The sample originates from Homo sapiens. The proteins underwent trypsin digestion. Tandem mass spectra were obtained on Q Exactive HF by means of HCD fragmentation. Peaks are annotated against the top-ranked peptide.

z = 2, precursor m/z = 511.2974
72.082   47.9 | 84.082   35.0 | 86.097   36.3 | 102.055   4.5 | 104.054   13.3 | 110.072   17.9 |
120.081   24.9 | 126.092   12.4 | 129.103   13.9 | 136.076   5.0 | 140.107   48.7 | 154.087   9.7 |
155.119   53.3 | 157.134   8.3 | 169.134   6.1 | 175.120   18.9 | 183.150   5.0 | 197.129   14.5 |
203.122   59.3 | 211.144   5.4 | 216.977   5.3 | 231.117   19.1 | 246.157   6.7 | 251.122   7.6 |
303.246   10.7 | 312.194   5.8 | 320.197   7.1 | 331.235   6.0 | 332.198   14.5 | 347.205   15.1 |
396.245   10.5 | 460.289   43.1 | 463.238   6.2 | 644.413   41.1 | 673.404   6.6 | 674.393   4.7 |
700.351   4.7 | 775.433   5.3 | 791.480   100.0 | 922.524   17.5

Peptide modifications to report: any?
Yes, report propionylation on K4.

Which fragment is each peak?
791.48: y6 | 203.12: a2 | 72.08: imm V | 460.29: y4 | 644.41: y5 | 86.10: imm L/I | 120.08: imm F | 231.12: b2 | 175.12: y1 | 922.52: y7 | 347.21: y3 | 332.20: internal FK(prop) | 104.05: imm M | 396.25: y6(2+) | 246.16: y2 | 463.24: internal MFK(prop)

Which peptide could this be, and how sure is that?
- VMFK(prop)ITAR, probability 90%